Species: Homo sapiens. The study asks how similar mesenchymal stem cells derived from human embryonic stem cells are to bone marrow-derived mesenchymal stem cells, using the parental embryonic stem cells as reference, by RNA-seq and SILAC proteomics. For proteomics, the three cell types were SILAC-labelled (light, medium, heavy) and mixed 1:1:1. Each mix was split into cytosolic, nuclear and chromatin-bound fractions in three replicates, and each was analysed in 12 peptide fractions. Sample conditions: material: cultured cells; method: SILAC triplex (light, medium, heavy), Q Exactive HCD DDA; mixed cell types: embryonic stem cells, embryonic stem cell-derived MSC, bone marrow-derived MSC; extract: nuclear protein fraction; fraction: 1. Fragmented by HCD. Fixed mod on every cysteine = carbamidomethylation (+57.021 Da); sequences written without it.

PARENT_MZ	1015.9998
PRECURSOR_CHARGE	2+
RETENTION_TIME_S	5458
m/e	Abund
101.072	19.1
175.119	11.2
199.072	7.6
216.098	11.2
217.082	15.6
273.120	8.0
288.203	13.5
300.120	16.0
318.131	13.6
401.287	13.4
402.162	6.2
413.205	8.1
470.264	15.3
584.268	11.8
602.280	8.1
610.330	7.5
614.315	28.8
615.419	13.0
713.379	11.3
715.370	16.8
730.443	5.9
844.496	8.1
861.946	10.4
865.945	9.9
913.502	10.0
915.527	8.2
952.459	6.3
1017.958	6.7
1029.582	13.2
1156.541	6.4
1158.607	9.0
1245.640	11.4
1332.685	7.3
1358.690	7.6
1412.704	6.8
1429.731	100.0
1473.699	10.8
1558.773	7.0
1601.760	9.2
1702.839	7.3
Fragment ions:
ion	m/z
Imm-Q	101.07
y1	175.12
int. SE-H2O	199.07
int. SQ	216.10
int. SE	217.08
int. SQG	273.12
y2	288.20
y3	401.29
int. QGSE	402.16
b6-H2O	584.27
b6	602.28
y11-H2O^2	614.32
y5	615.42
y13^2	715.37
y6	730.44
y7	844.50
y8	915.53
y9	1029.58
y10	1158.61
y11	1245.64
y12	1332.69
y13-NH3	1412.70
y13	1429.73
y14	1558.77
y16	1702.84
Putative IDs:
1. LSQGSEPSSENANDTIILR, 0.99
Molecular formula: C83H139N25O34
Error: -3.2 ppm
Share of listed intensity explained: 71%
Bond coverage: 14 of 18
Source protein: RNA-binding protein 10 (RBM10, P98175)
Residues: 287-305
Taxon: Homo sapiens